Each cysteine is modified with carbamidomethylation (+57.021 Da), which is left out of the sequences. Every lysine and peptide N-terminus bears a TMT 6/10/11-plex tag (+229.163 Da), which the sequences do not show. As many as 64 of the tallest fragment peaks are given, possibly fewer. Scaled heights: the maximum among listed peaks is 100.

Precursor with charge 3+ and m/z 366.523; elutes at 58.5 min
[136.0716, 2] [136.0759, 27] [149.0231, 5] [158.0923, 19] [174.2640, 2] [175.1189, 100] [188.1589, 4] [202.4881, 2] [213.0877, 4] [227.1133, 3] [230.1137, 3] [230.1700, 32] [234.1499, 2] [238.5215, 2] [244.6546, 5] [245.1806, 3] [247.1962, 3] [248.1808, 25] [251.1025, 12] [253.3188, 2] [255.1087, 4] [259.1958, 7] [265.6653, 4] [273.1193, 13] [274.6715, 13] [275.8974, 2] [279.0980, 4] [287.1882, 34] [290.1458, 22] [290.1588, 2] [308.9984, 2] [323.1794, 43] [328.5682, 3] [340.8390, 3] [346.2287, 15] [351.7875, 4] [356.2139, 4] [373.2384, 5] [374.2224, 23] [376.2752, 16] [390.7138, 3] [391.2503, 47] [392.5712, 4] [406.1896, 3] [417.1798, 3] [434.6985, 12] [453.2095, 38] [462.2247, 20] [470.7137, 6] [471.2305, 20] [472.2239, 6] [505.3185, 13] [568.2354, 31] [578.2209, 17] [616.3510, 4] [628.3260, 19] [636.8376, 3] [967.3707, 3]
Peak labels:
175.12: y1 +R
290.15: y2 +D
453.21: y3 +Y
568.24: y4 +D
406.19: y6++ +SR
287.19: b1 +G
374.22: b2 +S
265.67: b3++ +R
323.18: b4++ +D
462.22: b6++ +YD
158.09: y1-NH3
273.12: y2-NH3
356.21: b2-H2O
628.33: b4-NH3
259.20: a1
346.23: a2
251.10: internal-DY-CO
279.10: internal-DY
136.08: Imm-Y
230.17: tag ion
Candidate sequences:
* GSRDYDR (confidence 99%)
Formula: C42[13C]4H73N14[15N]O16; Explained intensity: 64%; Cleavages seen: 6 of 6; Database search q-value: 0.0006; From protein: Eukaryotic translation initiation factor 4B (EIF4B, P23588); Protein positions: 262-268; Order not shown by the fragments: none

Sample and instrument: Material from Homo sapiens was analysed. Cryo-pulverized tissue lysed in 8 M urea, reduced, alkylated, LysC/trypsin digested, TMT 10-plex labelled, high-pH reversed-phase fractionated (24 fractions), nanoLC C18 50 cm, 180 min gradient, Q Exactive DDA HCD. Sample conditions: material: lung tissue; clinical group: never-smoker lung adenocarcinoma without EGFR or ALK alteration; extract: tryptic peptides, high-pH reversed-phase fraction, global proteome; fraction: 10. Proteins were subjected to digestion with trypsin. Fragmentation was carried out by HCD, with Q Exactive as the instrument.